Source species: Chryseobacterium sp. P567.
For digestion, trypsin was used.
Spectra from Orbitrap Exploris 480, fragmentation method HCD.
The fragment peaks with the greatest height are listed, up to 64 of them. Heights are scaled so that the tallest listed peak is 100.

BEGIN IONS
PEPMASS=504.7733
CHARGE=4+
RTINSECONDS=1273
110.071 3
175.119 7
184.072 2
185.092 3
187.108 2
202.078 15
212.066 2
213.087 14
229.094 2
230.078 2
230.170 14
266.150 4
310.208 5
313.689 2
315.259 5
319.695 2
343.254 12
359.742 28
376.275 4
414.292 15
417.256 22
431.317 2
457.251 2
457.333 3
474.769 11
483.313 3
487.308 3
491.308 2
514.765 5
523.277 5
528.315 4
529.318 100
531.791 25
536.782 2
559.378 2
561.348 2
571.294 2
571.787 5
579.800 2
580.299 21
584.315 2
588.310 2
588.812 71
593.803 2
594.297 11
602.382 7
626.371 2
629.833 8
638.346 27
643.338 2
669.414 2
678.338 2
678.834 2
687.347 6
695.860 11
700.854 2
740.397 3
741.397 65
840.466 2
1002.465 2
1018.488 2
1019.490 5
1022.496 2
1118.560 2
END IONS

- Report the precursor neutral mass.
  First m/z − 1.00728, then × 4: 2015.064 Da.

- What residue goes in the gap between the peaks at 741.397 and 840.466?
  Difference 99.069, in line with valine (V) (residue mass 99.068).

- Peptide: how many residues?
  Length: 14 residues.

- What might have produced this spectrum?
  [TMT6plex]-IADPDVNNDDVSK[TMT6plex]R (99%)

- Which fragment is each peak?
    175.12 y(1)
  185.09 internal DP-CO
  187.11 internal VS
  213.09 internal DP
  229.09 internal NN
  230.08 internal ND
  230.17 intact tag
  310.21 y(3)(2+)
  315.26 a(1)
  343.25 b(1)
  359.74 y(4)(2+)
  414.29 b(2)
  417.26 y(5)(2+)
  474.77 y(6)(2+)
  523.28 y(7)-NH3(2+)
  529.32 b(3)
  531.79 y(7)(2+)
  580.30 y(8)-NH3(2+)
  588.81 y(8)(2+)
  602.38 y(3)-NH3
  626.37 b(4)
  629.83 y(9)-NH3(2+)
  638.35 y(9)(2+)
  687.35 y(10)-NH3(2+)
  695.86 y(10)(2+)
  741.40 b(5)
  840.47 b(6)

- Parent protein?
  Bifunctional aconitate hydratase 2/2-methylisocitrate dehydratase (EU348_13130, A0A411DP37, Chryseobacterium indologenes), residues 717 to 730 (not unique: other genes encoding it, 1).

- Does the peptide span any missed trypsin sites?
  1 altogether: after K13.

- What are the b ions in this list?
  b1, b2, b3, b4, b5 and b6.